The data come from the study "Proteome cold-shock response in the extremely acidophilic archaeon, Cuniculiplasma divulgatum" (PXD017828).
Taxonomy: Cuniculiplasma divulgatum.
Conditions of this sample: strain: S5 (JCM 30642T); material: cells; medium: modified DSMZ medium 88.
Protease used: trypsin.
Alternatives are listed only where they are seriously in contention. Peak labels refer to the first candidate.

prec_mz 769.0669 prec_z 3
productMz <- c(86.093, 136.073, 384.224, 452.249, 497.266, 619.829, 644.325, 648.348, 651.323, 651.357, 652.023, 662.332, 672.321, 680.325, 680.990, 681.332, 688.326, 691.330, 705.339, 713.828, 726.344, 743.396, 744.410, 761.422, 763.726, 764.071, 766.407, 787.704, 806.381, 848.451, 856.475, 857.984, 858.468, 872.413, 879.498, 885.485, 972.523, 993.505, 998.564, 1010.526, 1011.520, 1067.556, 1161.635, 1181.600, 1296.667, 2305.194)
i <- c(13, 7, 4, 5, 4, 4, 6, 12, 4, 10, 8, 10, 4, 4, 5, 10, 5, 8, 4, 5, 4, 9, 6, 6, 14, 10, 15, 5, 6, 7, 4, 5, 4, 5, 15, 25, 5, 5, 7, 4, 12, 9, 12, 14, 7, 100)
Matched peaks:
y4	452.249
y9-NH3++	497.266
b11++	619.829
b6	648.348
b13-NH3++	705.339
b7-H2O	743.396
b7	761.422
y7	766.407
b8	848.451
y8	879.498
b9-H2O	993.505
y9	1010.526
b9	1011.520
y10	1067.556
y11	1181.600
parent	2305.194
Possible peptides:
#1 KIDSFGISYLNGMLNSLGTFK [very high]
Error: -1.5 ppm
Backbone bonds with an ion: 10 of 20
Source protein: Aminopeptidase (CSP5_0502, A0A1N5T8T2)
Residues: 576-596
Taxon: Cuniculiplasma divulgatum
Neutral mass: 2304.179 Da